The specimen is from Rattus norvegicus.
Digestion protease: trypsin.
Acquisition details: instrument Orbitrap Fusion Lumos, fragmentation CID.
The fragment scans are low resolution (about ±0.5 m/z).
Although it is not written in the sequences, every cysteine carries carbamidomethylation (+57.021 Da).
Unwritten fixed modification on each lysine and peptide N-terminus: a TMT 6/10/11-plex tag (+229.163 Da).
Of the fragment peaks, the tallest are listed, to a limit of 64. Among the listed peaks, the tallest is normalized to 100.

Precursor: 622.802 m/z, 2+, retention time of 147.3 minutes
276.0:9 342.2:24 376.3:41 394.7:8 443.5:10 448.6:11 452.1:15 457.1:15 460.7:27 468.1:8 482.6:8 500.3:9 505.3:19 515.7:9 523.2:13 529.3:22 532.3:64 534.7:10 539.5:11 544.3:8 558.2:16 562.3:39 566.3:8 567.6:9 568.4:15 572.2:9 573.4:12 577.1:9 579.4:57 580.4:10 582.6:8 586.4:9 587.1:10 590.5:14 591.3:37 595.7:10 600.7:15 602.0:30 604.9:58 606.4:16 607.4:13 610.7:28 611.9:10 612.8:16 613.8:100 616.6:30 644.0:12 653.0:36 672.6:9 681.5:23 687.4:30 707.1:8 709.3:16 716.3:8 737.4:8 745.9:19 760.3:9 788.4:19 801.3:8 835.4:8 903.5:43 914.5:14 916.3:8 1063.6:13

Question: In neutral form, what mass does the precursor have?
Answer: 1243.589 Da. Working: subtract the proton mass 1.00728 from the m/z, then multiply by 2.

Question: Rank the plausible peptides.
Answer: VSLSATDCY [99%]

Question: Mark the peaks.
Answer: y2 = 342.2 | y3 = 457.1 | b3 = 529.3 | y4 = 558.2 | precursor-18^2+ = 613.8 | b5 = 687.4 | y6 = 716.3 | b6 = 788.4 | b7 = 903.5 | y8 = 916.3 | b8 = 1063.6

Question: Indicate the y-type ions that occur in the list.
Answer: y2, y3, y4, y6 and y8.

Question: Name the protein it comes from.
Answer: Transmembrane protein 11, mitochondrial (Tmem11, B0BN86), residues 20 to 28.